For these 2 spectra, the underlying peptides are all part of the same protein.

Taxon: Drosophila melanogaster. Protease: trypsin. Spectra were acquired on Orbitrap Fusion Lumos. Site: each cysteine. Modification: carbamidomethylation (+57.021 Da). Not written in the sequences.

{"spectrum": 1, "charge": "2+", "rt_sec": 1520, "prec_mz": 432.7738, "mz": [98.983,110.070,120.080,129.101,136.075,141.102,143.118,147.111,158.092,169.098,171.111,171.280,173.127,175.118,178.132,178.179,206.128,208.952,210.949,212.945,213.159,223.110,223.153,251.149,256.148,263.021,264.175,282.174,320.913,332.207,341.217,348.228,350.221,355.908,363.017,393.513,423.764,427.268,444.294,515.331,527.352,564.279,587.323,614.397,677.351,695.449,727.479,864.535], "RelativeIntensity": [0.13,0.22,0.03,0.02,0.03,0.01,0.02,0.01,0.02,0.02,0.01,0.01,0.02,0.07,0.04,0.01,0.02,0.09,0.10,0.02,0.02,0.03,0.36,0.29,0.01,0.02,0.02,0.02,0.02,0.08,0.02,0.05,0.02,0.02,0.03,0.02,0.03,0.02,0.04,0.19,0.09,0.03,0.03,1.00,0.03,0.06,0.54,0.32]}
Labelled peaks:
mz,ion
175.118,y_1 +R
444.294,y_4 +LGV
515.331,y_5 +A
614.397,y_6 +V
727.479,y_7 +L
251.149,b_2 +HL
350.221,b_3 +V
158.092,y_1-NH3
427.268,y_4-NH3
332.207,b_3-H2O
223.153,a_2
423.764,precursor-H2O++
864.535,precursor
143.118,internal VA-CO
171.111,internal VA
213.159,internal LV
341.217,internal VALG
110.070,imm. H
Possible sequences:
- HLVALGVR (prob. 98%)

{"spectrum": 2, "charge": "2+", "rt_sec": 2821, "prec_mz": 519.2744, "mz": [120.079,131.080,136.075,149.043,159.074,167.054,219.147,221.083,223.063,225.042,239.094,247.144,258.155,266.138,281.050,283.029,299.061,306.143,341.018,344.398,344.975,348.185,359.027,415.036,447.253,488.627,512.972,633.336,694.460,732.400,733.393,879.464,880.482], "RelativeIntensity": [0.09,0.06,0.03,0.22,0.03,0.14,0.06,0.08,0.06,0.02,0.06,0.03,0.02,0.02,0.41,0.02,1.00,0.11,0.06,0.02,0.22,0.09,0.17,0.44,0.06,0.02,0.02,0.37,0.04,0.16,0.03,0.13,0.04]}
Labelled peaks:
mz,ion
348.185,y_4
447.253,y_5 +V
633.336,y_6 +W
732.400,y_7 +V
879.464,y_8 +F
159.074,b_2 +SA
306.143,b_3 +F
131.080,a_2
120.079,imm. F
Possible sequences:
- SAFVWVSGGK (prob. 99%)

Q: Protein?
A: alpha-glucosidase (CD98hc, A0A0B4KGE4).

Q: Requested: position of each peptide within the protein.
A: SAFVWVSGGK (274-283), HLVALGVR (335-342).

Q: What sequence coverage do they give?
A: They cover 3% of the protein, 18 of its 629 residues.